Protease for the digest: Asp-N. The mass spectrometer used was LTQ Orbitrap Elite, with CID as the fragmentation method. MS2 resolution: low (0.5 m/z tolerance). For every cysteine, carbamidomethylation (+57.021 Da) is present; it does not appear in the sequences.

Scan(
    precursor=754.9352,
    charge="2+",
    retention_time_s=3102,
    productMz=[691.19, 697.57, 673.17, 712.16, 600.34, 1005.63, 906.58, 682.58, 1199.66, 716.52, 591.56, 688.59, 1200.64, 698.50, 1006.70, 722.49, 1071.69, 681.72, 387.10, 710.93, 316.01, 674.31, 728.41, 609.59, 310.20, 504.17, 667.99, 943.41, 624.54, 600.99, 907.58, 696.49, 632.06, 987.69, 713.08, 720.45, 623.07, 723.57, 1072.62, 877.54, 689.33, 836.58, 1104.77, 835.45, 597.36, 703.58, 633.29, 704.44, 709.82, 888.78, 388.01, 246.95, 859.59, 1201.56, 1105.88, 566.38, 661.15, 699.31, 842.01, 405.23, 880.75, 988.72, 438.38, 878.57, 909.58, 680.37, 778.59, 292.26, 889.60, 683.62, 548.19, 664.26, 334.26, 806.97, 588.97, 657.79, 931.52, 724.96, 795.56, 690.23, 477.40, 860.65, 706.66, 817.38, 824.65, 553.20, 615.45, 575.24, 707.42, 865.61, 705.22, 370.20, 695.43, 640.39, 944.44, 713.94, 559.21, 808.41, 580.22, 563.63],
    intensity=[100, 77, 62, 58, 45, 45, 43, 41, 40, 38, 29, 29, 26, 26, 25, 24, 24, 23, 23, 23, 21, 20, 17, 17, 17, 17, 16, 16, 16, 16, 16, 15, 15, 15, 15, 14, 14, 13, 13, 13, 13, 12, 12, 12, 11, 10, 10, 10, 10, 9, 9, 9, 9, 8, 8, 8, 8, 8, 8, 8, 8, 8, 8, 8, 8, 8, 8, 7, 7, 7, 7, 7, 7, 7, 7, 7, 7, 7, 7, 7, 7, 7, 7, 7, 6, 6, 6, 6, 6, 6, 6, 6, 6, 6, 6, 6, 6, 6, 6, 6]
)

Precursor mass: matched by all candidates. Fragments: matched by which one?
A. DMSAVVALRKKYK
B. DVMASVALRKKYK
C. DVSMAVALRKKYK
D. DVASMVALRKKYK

Candidate A: DMSAVVALRKKYK. Looking at matched b and y ions, we get 21 for A, 15 for B, 15 for C and 15 for D.

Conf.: confident
Fragment annotation: 246.95 b2 | 310.20 y2 | 316.01 b3-H2O | 387.10 b4-H2O | 405.23 b4 | 438.38 y3 | 504.17 b5 | 566.38 y4 | 575.24 a6 | 600.34 b11++ | 632.06 y11++ | 697.57 y12++ | 722.49 y5 | 723.57 y5 isotope | 835.45 y6 | 906.58 y7 | 907.58 y7 isotope | 943.41 b9 | 944.44 b9 isotope | 1005.63 y8 | 1006.70 y8 isotope | 1071.69 b10 | 1072.62 b10 isotope | 1104.77 y9 | 1105.88 y9 isotope | 1199.66 b11 | 1200.64 b11 isotope